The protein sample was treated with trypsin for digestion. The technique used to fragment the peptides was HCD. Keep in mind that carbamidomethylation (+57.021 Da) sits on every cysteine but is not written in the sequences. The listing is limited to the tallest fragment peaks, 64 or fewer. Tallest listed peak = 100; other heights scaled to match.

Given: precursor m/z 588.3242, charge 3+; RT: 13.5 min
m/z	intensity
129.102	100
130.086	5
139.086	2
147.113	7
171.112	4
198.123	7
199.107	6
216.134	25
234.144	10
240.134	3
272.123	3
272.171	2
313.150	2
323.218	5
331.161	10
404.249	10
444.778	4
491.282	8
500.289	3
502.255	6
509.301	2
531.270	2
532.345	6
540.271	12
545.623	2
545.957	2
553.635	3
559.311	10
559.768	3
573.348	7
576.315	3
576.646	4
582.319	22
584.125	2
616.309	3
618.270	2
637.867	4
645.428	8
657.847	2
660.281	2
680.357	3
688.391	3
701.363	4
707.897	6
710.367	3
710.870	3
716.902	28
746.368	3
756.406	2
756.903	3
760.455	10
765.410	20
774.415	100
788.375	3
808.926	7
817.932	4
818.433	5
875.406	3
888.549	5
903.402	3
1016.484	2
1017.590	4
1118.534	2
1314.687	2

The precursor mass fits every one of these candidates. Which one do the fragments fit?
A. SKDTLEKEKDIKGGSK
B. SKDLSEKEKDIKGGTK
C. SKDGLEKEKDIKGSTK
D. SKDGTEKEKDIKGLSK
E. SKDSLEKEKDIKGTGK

Candidate D. Matched b and y ions per candidate: 8 for A, 7 for B, 7 for C, 28 for D and 7 for E.

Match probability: 0.99
Fragment ions:
ion	m/z
y1-H2O	129.102
y1-NH3	130.086
y1	147.113
internal GL	171.112
b2-H2O	198.123
b2-NH3	199.107
b2	216.134
y2	234.144
b3-H2O	313.150
y6²⁺	323.218
b3	331.161
y4	404.249
y8²⁺	444.778
y9-H2O²⁺	500.289
b9²⁺	502.255
y9²⁺	509.301
y5	532.345
y15³⁺	559.311
b10²⁺	559.768
y10²⁺	573.348
parent-H2O³⁺	582.319
b11²⁺	616.309
b6	618.270
y11²⁺	637.867
y6	645.428
b12²⁺	680.357
y12²⁺	688.391
y13-H2O²⁺	707.897
y13²⁺	716.902
b7	746.368
b14-H2O²⁺	756.406
b14-NH3²⁺	756.903
y7	760.455
b14²⁺	765.410
y14²⁺	774.415
b15²⁺	808.926
b8	875.406
y8	888.549
y9	1017.590
b10	1118.534